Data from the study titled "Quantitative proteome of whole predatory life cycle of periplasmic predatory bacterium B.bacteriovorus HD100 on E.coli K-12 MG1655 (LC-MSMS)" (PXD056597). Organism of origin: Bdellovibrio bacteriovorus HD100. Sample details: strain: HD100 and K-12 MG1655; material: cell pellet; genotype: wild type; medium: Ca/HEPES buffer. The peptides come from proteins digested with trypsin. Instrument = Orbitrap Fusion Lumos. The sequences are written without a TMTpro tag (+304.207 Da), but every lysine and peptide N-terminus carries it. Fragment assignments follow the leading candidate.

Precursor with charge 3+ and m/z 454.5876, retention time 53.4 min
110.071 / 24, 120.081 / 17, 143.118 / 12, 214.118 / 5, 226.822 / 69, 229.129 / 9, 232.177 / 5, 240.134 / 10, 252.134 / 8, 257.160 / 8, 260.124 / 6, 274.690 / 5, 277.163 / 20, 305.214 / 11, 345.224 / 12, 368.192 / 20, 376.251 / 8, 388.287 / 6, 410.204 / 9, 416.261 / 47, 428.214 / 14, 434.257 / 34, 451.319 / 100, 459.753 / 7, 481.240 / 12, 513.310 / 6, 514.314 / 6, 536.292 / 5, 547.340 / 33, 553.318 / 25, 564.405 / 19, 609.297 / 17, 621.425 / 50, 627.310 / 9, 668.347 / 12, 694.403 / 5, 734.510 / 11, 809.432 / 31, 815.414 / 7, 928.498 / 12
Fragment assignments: 345.224 y3, 416.261 y4, 553.318 y5, 277.163 y5++, 668.347 y6, 815.414 y7, 928.498 y8, 434.257 b1, 547.340 b2, 694.403 b3, 809.432 b4, 229.129 y2-NH3, 536.292 y5-NH3, 110.071 imm. H, 120.081 imm. F, 305.214 intact tag
Potential peptides:
* ELFDHAVAR [99%]
Mods: only the fixed ones
Elemental formula: C55[13C]7H97N15[15N]2O17
Matched intensity: 42%
Stretches of unproven order: V7-R9